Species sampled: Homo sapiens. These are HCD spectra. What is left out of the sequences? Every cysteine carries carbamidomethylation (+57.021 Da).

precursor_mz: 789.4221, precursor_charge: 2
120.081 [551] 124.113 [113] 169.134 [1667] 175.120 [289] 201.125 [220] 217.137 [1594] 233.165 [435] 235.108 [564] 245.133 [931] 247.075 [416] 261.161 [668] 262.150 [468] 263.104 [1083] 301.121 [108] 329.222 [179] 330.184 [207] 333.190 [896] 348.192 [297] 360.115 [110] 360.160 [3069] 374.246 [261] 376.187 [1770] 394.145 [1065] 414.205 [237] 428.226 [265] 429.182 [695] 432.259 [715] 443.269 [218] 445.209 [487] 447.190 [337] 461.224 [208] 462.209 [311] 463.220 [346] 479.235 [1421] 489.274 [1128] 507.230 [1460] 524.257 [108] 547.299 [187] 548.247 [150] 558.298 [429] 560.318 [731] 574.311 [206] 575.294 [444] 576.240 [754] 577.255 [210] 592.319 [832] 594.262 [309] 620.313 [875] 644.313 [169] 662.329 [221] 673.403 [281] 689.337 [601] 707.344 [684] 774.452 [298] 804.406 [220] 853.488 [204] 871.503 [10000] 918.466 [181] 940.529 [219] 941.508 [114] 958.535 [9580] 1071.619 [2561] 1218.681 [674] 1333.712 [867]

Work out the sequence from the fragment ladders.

The precursor at m/z 789.4221 with charge 2+ has a neutral mass of 1576.830 Da.

y-ion ladder, read starting at the C-terminus, from H2O plus a proton (19.018):
y1 175.120: +156.102 = R
y2 262.150: +87.030 = S
y3 333.190: +71.040 = A
y4 432.259: +99.069 = V
y5 560.318: +128.059 = Q
y6 673.403: +113.085 = L/I
y7 774.452: +101.049 = T
y8 871.503: +97.051 = P
y9 958.535: +87.032 = S
y10 1071.619: +113.084 = L/I
y11 1218.681: +147.062 = F
y12 1333.712: +115.031 = D
End of the y ladder to MH+: 244.12 = a gap that may be F + P, or L/I + M (this step gives no order)

For the b series, read from the N-terminus and start from a proton (1.007):
b2 245.133: +244.126 = a gap that may be F + P, or L/I + M (this step gives no order)
b3 360.160: +115.027 = D
b4 507.230: +147.070 = F
b5 620.313: +113.083 = L/I
b6 707.344: +87.031 = S
b7 804.406: +97.062 = P

Sequence with mass gaps: {244.126}DFLSPTLQVASR. Mass does not tell L from I, so L stands for either.

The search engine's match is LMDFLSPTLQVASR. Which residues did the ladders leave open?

- LM: calculated 244.125, observed 244.126
Peptide mass: 1576.828 Da (calculated).

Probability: 0.99
Matched peaks: 175.120 [y(1)] | 262.150 [y(2)] | 333.190 [y(3)] | 432.259 [y(4)] | 560.318 [y(5)] | 673.403 [y(6)] | 774.452 [y(7)] | 871.503 [y(8)] | 958.535 [y(9)] | 1071.619 [y(10)] | 1218.681 [y(11)] | 1333.712 [y(12)] | 245.133 [b(2)] | 360.160 [b(3)] | 507.230 [b(4)] | 620.313 [b(5)] | 707.344 [b(6)] | 804.406 [b(7)] | 853.488 [y(8)-H2O] | 940.529 [y(9)-H2O] | 941.508 [y(9)-NH3] | 689.337 [b(6)-H2O] | 217.137 [a(2)] | 479.235 [a(4)] | 592.319 [a(5)] | 201.125 [internal LS] | 233.165 [internal FL-CO] | 235.108 [internal DF-CO] | 247.075 [internal MD] | 261.161 [internal FL] | 263.104 [internal DF] | 330.184 [internal FLS-H2O] | 348.192 [internal FLS] | 376.187 [internal DFL] | 394.145 [internal MDF] | 463.220 [internal DFLS] | 120.081 [immonium F]